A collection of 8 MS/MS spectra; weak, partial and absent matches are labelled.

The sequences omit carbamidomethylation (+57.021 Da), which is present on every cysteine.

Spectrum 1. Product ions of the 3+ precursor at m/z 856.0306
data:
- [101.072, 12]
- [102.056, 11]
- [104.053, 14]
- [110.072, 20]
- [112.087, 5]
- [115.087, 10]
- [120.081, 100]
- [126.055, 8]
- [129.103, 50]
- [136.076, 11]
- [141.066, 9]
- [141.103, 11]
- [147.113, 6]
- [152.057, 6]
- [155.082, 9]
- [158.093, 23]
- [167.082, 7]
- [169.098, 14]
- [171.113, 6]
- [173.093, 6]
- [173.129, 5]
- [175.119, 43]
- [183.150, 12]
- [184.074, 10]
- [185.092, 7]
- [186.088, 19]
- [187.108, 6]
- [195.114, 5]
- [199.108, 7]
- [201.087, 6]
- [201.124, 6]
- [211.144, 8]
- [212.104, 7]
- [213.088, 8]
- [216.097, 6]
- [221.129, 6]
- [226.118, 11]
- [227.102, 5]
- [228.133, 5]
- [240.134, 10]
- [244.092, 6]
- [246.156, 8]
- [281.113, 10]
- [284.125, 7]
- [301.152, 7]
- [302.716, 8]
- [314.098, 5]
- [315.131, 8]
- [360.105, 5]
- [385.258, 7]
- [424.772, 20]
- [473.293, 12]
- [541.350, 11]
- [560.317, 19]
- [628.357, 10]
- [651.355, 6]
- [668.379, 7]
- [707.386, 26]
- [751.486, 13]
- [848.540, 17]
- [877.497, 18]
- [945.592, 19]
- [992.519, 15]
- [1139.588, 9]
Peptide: NAEDDVAADDTQT(+79.97)FDGLFSNLAR isolated at M+1 50%; alternatively NAEDDVAADDT(+79.97)QTFDGLFSNLAR isolated at M+1 40%
The fragments leave the site open.
Species: Neurospora crassa
Peaks accounted for (top candidate): F immonium (120.08), y1 (175.12), y6 (707.39), a2 (158.09), y5 (560.32), b2 (186.09), y8 (877.50), y9 (992.52), Q immonium (101.07), E immonium (102.06), y10 (1139.59), b3 (315.13), y2 (246.16), R-NH3 immonium (112.09), internal-EDD (360.11)

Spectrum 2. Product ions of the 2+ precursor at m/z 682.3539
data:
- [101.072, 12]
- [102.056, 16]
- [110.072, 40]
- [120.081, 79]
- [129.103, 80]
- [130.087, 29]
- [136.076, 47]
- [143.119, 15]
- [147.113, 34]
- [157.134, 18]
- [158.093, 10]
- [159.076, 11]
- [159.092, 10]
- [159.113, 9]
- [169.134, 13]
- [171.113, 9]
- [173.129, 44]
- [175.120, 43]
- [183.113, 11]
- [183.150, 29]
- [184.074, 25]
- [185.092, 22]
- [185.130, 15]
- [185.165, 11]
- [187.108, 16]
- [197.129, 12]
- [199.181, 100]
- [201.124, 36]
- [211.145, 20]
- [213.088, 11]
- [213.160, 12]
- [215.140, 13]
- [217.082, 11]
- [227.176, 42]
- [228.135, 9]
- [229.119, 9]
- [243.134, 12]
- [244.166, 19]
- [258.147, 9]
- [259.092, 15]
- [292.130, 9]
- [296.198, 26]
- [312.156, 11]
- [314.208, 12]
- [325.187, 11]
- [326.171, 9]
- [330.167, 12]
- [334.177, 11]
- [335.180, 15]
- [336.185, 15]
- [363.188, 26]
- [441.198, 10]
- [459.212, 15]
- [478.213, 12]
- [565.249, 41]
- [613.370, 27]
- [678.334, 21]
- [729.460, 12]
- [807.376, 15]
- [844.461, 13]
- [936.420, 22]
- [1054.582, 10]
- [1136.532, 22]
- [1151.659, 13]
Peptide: LLSLEEISDSEK isolated at M+1 99%
Mods: none
Formula: C58H99N13O24
Species: Neurospora crassa
Peaks accounted for: a2 (199.18), y1-H2O (129.10), b2 (227.18), y5 (565.25), y1 (147.11), y1-NH3 (130.09), y3 (363.19), b3-H2O (296.20), y10 (1136.53), y8 (936.42), y6 (678.33), E immonium (102.06), internal-SLEE (459.21), y7 (807.38), y4 (478.21), b3 (314.21), internal-SLE (330.17), internal-SLE-H2O (312.16), y2-H2O (258.15)

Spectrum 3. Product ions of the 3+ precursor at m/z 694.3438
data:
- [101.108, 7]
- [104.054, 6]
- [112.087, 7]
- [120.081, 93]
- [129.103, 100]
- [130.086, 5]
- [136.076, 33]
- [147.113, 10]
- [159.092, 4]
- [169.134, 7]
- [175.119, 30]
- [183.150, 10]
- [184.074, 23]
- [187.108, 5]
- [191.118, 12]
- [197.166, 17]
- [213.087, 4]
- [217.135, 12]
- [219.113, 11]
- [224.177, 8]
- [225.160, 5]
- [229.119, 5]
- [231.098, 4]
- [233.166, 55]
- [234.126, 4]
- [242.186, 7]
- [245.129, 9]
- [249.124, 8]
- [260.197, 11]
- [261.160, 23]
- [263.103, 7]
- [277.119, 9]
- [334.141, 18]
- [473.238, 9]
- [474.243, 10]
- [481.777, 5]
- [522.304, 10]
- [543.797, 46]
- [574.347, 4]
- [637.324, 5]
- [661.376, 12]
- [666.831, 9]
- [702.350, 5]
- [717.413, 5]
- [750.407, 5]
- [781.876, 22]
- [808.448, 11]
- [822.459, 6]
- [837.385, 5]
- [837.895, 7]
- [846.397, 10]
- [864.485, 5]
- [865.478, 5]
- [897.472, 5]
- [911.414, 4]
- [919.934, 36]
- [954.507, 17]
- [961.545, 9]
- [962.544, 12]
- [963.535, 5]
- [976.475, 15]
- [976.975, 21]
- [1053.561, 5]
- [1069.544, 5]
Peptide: KLFETEMDNFFSLFRR isolated at M+1 90%
Mods: none
Formula: C96H142N24O26S
Species: Neurospora crassa
Peaks accounted for: F immonium (120.08), y8++ (543.80), y14++ (919.93), y1 (175.12), y12++ (781.88), y15++ isotope (976.98), y15++ (976.48), y5-NH3 (661.38), y6-NH3 (808.45), y13++ (846.40), y10++ (666.83), b2-H2O (224.18), R-NH3 immonium (112.09), b2 (242.19), a1 (101.11), M immonium (104.05), b2-NH3 (225.16), y13-H2O++ (837.39), y14-NH3++ (911.41), y4-NH3 (574.35)

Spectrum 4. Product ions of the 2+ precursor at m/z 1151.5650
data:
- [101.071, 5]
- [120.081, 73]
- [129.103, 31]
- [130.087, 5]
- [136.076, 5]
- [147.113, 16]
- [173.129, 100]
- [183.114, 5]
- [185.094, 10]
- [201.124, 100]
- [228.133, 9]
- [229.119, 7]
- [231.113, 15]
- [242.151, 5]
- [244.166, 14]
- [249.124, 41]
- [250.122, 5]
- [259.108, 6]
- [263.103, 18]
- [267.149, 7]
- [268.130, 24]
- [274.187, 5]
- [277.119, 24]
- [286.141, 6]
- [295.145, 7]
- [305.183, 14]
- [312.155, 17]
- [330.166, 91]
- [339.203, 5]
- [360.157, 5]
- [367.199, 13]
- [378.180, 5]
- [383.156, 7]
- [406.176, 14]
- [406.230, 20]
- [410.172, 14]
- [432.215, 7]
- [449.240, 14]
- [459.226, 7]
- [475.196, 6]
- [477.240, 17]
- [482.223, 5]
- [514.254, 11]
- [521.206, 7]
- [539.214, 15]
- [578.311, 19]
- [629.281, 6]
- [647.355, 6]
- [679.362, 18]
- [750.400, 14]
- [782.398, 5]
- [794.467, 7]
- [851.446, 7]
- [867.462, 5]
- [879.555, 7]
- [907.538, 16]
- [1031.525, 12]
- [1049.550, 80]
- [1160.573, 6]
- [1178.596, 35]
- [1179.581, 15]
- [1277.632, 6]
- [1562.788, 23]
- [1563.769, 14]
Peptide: TVEFFDPSTVEPTTATTATGTK isolated at M+1 99%
Mods: none
Formula: C101H157N23O38
Species: Neurospora crassa
Peaks accounted for: b2 (201.12), a2 (173.13), b3 (330.17), y11 (1049.55), F immonium (120.08), internal-EF-CO (249.12), y12 (1178.60), y1-H2O (129.10), internal-EF (277.12), internal-PST-H2O (268.13), y16 (1562.79), y4 (406.23), y6 (578.31), y7 (679.36), internal-FD (263.10), b3-H2O (312.16), b4 (477.24), y1 (147.11), internal-EFFD (539.21), y8 (750.40), internal-FFD (410.17), y3 (305.18), a4 (449.24), y11-H2O (1031.53), internal-PSTVE (514.25), internal-PS (185.09), internal-FF-CO (267.15), b4-H2O (459.23), internal-VE (229.12), internal-FF (295.15), y9 (851.45), internal-EF-H2O (259.11), y12-H2O (1160.57), internal-PST (286.14), internal-FDP (360.16), y1-NH3 (130.09), b2-H2O (183.11)

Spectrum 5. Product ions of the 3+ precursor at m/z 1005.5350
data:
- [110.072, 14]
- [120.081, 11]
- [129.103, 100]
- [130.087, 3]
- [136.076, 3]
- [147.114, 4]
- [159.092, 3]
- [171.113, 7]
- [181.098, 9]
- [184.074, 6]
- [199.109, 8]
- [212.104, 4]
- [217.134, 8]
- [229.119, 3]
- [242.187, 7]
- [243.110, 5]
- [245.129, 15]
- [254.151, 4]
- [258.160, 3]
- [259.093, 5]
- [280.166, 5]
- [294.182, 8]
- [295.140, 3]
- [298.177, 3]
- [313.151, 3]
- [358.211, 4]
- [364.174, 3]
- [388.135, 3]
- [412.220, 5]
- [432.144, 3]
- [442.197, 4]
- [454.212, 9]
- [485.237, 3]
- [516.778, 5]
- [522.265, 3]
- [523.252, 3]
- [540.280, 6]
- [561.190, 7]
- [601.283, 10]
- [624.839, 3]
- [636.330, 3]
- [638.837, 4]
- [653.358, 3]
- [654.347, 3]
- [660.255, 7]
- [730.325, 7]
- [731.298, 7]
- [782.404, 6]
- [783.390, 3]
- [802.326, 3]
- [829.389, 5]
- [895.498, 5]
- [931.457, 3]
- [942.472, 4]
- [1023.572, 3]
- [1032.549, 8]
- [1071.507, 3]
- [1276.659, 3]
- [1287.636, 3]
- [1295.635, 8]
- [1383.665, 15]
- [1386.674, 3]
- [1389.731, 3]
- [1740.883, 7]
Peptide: IKPTVNQIEIHPFLPNTELVEFCFK isolated at M+1 98%
Mods: only the fixed ones
Formula: C141H217N33O38S
Species: Neurospora crassa
Peaks accounted for: y1-H2O (129.10), y11 (1383.67), H immonium (110.07), F immonium (120.08), y4 (601.28), y3 (454.21), y2 (294.18), b2 (242.19), y5 (730.33), y14 (1740.88), internal-PTVNQ (540.28), internal-PTV-H2O (280.17), internal-PTVN (412.22), y6 (829.39), internal-PNTE (442.20), internal-PFL (358.21), y1 (147.11), y7 (942.47), internal-NQIE (485.24), internal-PNT (313.15), y1-NH3 (130.09), internal-PTV (298.18), y8 (1071.51), internal-PNT-H2O (295.14), internal-PNTELV (654.35), b9 (1023.57), y21++ (1287.64)

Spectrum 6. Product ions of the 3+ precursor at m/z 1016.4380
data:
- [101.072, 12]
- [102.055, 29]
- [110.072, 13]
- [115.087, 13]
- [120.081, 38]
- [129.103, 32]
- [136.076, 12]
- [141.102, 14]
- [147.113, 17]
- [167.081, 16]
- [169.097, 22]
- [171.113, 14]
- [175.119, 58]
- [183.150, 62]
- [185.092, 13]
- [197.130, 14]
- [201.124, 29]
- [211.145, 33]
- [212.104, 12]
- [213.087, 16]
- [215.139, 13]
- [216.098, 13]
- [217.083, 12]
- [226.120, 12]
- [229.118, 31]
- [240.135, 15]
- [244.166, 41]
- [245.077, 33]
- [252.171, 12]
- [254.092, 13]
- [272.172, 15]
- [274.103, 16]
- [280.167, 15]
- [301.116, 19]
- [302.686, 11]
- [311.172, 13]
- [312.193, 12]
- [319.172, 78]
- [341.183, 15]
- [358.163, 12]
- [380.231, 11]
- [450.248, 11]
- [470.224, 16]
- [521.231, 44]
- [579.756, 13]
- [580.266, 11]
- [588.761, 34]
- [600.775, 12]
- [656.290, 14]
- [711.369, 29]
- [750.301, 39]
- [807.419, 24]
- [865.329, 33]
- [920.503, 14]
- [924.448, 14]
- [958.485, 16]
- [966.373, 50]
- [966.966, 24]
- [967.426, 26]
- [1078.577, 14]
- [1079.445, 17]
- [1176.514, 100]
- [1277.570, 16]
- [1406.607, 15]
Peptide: SSGSIS(+79.97)PISESADELVETPLTDNDSDSGR isolated at M+2 40%; alternatively SSGS(+79.97)ISPISESADELVETPLTDNDSDSGR isolated at M+2 20%; alternatively S(+79.97)SGSISPISESADELVETPLTDNDSDSGR isolated at M+2 15%; alternatively SS(+79.97)GSISPISESADELVETPLTDNDSDSGR isolated at M+2 10%
The fragments leave the site open.
Species: Neurospora crassa
Peaks accounted for (top candidate): y11 (1176.51), y3 (319.17), y1 (175.12), y9 (966.37), y5 (521.23), y7 (750.30), y11++ (588.76), y8 (865.33), b8-H3PO4 (711.37), E immonium (102.06), y18++ (967.43), b4-H2O (301.12), y12 (1277.57), internal-SAD (274.10), y13 (1406.61), internal-PLTDND (656.29), y11-H2O++ (579.76), internal-TPL (312.19), internal-DEL (358.16)

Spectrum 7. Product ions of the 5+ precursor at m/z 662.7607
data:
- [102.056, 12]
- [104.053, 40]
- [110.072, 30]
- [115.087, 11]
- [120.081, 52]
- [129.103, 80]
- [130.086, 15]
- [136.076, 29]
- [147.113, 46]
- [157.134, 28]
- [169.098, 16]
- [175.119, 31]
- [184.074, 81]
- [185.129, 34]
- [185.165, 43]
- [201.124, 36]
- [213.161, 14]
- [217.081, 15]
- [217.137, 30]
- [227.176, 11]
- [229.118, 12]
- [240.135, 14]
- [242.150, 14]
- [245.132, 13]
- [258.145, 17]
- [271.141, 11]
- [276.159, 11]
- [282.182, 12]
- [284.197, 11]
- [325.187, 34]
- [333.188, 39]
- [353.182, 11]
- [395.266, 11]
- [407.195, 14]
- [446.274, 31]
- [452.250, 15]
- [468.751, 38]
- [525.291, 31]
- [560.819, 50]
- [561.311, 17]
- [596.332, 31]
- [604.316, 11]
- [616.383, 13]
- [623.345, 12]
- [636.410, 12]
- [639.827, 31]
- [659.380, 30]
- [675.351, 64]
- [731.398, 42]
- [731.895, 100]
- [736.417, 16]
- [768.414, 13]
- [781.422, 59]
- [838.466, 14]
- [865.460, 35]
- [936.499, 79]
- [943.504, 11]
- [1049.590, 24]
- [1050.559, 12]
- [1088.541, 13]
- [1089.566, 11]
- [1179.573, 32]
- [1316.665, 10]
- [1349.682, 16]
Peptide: MILHQIEALAAAGVTDIVLAVNYRPEIMEK isolated at M+1 99%
Mods: none
Formula: C148H246N38O43S2
Species: Neurospora crassa
Peaks accounted for: y12++ (731.90), y1-H2O (129.10), b8 (936.50), y11++ (675.35), y13++ (781.42), b10++ (560.82), y1 (147.11), internal-IV-CO (185.17), M immonium (104.05), b8++ (468.75), internal-VT (201.12), b7 (865.46), internal-AL (185.13), y9 (1179.57), b11++ (596.33), y10++ (639.83), b9++ (525.29), a2 (217.14), H immonium (110.07), Y immonium (136.08), internal-AL-CO (157.13), b9 (1049.59), y2-H2O (258.15), y11 (1349.68), b6 (736.42), y1-NH3 (130.09), internal-TD (217.08), y3 (407.20), internal-QI (242.15), internal-IV (213.16), b2 (245.13), internal-DI (229.12), E immonium (102.06), y19-H2O++ (1050.56), b5 (623.35), internal-AAAG (271.14), internal-IL (227.18), y2 (276.16), internal-VLA (284.20)

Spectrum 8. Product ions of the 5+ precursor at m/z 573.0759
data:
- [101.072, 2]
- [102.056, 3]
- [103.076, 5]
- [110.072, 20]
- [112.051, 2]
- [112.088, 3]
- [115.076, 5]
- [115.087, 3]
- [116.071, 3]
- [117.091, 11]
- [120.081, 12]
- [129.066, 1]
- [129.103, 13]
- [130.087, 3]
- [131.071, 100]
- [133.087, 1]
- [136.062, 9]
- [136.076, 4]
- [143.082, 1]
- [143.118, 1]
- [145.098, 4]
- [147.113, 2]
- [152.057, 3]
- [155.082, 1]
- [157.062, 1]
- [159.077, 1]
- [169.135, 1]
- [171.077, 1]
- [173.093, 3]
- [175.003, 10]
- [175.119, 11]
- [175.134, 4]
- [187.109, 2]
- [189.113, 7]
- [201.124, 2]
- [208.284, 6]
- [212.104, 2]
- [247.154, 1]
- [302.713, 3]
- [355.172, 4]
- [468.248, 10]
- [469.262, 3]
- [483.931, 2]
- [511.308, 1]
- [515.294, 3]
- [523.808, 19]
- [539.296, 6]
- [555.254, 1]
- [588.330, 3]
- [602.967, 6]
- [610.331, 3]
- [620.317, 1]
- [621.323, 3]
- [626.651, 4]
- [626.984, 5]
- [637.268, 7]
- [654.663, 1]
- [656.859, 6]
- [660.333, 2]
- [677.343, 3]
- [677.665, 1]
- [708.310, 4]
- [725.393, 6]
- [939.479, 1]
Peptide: RES(+79.97)LAASSTAGANDHHEPPVREPPVR isolated at M+1 90%
Mods: phosphorylation on S3
Formula: C116H187N40O43P
Species: Neurospora crassa
Peaks accounted for: H immonium (110.07), y9++ (523.81), y1 (175.12), b4-H3PO4 (468.25), b5 (637.27), y12++ (725.39), b5-H3PO4 (539.30), y16+++ (602.97), y11++ (656.86), y17+++ isotope (626.98), b3-H3PO4 (355.17), y17+++ (626.65), b6 (708.31), b6-H3PO4 (610.33), y9-NH3++ (515.29), E immonium (102.06), R-NH3 immonium (112.09), y10++ (588.33), y12+++ (483.93), y18+++ (660.33), y17++ (939.48)

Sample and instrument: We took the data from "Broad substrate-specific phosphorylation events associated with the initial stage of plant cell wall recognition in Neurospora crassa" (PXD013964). The sample was obtained from Neurospora crassa. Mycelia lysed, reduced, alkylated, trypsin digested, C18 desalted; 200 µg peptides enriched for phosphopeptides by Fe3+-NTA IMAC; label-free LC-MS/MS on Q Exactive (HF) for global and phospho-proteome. Protease used: trypsin.